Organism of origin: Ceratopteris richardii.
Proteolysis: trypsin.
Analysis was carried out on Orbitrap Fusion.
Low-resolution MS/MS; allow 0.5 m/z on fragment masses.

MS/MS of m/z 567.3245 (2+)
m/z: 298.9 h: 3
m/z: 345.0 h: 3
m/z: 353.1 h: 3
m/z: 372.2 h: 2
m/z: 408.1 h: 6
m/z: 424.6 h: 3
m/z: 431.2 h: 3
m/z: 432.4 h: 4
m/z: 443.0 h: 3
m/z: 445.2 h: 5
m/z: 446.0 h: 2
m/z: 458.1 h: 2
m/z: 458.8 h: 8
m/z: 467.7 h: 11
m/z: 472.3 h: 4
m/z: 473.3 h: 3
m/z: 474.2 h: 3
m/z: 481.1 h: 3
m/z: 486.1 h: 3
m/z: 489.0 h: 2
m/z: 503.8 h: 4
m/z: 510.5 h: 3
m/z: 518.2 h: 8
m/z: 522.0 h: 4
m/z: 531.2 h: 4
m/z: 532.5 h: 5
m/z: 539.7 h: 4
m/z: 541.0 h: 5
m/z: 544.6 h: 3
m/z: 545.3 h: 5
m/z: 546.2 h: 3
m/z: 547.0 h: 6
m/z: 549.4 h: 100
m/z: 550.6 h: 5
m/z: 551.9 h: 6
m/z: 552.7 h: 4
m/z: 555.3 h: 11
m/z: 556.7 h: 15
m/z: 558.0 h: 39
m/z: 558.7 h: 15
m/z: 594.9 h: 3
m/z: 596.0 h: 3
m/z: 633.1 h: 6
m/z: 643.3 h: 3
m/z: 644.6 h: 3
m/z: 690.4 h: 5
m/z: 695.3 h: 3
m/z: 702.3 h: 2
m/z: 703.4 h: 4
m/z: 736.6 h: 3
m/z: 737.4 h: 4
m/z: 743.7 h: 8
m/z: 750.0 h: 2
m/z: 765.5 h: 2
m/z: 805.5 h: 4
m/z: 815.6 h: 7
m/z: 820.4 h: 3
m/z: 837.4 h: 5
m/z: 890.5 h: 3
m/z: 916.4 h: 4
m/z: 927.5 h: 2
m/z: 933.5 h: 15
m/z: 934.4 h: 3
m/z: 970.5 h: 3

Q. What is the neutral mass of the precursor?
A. Evaluating 2 × (m/z − 1.00728) gives 1132.634 Da.

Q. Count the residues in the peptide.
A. It contains 11 residues.

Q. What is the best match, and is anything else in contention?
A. VTTESALATLK - 95%

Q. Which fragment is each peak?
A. 431.2 -> b4; 432.4 -> y4; 467.7 -> y9^2+; 518.2 -> b5; 545.3 -> y5; 558.0 -> precursor-H2O^2+; 702.3 -> b7; 703.4 -> y7; 916.4 -> y9-NH3; 933.5 -> y9; 934.4 -> y9 13C

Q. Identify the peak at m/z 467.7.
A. mz=467.7; ion=y9^2+; description=the last 9 residues (TESALATLK), charge 2+

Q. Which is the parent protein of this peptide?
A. Isocitrate dehydrogenase [NADP] (KP509_21G023100, A0A8T2SA62), residues 59 to 69.

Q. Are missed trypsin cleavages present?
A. No missed cleavages.